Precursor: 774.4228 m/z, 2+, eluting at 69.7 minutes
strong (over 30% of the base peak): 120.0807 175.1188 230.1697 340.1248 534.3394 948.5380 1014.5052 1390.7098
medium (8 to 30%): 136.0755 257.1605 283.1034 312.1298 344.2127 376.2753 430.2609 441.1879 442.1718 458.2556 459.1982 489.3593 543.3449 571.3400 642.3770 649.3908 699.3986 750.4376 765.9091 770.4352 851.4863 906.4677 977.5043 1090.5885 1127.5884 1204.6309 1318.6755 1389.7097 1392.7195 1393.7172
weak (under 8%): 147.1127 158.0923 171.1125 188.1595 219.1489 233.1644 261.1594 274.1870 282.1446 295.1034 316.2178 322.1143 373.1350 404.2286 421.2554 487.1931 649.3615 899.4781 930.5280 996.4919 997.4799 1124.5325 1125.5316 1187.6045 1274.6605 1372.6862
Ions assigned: {"175.12": "y_1", "274.19": "y_2", "421.26": "y_3", "534.34": "y_4", "649.36": "y_5", "906.47": "y_8", "977.50": "y_9", "1090.59": "y_10", "1204.63": "y_11", "344.21": "b_1", "458.26": "b_2", "571.34": "b_3", "642.38": "b_4", "699.40": "b_5", "770.44": "b_6", "899.48": "b_7", "1014.51": "b_8", "1127.59": "b_9", "1274.66": "b_10", "158.09": "y_1-NH3", "257.16": "y_2-NH3", "404.23": "y_3-NH3", "1187.60": "y_11-NH3", "996.49": "b_8-H2O", "997.48": "b_8-NH3", "316.22": "a_1", "430.26": "a_2", "543.34": "a_3", "765.91": "precursor-NH3^2+", "233.16": "internal LF-CO", "261.16": "internal LF", "373.14": "internal GAED", "120.08": "immonium F", "230.17": "whole tag"}
Proposed sequence: [+229.1629]-NNLAGAEDLFVR [firm]
Mods: a TMT 6/10/11-plex tag on the N-terminus
Molecular formula: C65[13C]4H111N18[15N]O21
Error: +0.3 ppm
Share of listed intensity explained: 51%
Backbone bonds with an ion: 11 of 11
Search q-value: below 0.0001
Order not shown by the fragments: none

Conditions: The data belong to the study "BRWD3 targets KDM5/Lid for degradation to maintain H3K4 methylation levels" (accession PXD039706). The material is from Drosophila melanogaster. The sample: material: embryos; time: 18-24 h after egg laying; extract: anti-HA immunoprecipitation; mixed conditions: BRWD3-HA IP and Oregon-R control IP, 3 replicates each. For digestion, trypsin was used. Acquisition: HCD on Orbitrap Fusion.